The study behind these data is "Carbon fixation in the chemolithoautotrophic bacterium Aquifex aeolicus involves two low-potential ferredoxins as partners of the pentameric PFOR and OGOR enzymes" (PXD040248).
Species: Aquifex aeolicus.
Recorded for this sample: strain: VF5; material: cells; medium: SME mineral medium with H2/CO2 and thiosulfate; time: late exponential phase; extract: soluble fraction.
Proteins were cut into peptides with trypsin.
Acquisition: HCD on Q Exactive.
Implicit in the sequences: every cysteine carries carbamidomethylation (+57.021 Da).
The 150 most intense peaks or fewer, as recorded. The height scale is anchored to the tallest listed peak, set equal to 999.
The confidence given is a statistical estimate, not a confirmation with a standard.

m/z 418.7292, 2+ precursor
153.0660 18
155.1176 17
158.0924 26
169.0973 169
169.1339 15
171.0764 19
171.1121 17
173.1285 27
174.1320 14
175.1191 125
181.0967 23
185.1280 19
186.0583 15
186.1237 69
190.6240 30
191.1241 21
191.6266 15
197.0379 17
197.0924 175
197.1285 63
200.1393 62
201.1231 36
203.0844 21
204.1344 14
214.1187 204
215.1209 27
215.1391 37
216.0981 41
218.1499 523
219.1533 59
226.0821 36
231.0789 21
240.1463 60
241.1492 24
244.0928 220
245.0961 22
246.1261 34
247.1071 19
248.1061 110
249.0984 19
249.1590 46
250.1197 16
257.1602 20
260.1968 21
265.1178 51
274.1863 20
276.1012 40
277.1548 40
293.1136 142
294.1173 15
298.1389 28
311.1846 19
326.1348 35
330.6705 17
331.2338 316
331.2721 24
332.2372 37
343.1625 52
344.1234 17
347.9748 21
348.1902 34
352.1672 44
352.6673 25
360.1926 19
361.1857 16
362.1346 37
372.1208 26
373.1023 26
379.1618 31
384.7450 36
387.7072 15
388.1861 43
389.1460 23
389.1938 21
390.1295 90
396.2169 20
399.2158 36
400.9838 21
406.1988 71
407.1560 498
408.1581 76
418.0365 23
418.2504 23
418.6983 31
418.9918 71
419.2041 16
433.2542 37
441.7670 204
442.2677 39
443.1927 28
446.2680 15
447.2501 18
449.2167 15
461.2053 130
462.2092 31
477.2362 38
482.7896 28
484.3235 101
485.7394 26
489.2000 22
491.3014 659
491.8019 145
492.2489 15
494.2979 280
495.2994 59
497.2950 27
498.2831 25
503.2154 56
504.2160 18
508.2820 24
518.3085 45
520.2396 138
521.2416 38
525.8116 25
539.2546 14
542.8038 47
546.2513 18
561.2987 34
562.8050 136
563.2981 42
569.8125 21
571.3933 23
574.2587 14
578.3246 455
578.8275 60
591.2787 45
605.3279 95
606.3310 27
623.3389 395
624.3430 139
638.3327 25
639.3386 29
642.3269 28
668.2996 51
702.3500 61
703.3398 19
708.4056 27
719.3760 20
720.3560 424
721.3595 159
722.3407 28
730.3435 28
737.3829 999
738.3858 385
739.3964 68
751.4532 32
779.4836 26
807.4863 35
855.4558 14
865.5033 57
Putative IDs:
1) VNEYIAK (confidence 99%)
Explained intensity: 50% | Bond coverage: 5 of 6 | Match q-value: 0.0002 | Source protein: Glutamate synthase [NADPH] large chain (gltB, O67512) | Residues: 964-970 | Neutral mass: 835.444 Da
What each peak is:
186.1237,a2+
197.0924,b2-NH3+
200.1393,y2-H2O+
201.1231,y2-NH3+
214.1187,b2+
215.1209,b2+ isotope
218.1499,y2+
219.1533,y2+ isotope
326.1348,b3-NH3+
331.2338,y3+
332.2372,y3+ isotope
343.1625,b3+
348.1902,internal-YIA
360.1926,y6-H2O++
388.1861,internal-EYI-H2O
389.1460,internal-NEY-H2O
406.1988,internal-EYI
407.1560,internal-NEY
408.1581,internal-NEY isotope
477.2362,internal-EYIA
489.2000,b4-NH3+
494.2979,y4+
495.2994,y4+ isotope
520.2396,internal-NEYI
521.2416,internal-NEYI isotope
605.3279,y5-H2O+
606.3310,y5-H2O+ isotope
623.3389,y5+
624.3430,y5+ isotope
719.3760,y6-H2O+
720.3560,y6-NH3+
721.3595,y6-NH3+ isotope
737.3829,y6+
738.3858,y6+ isotope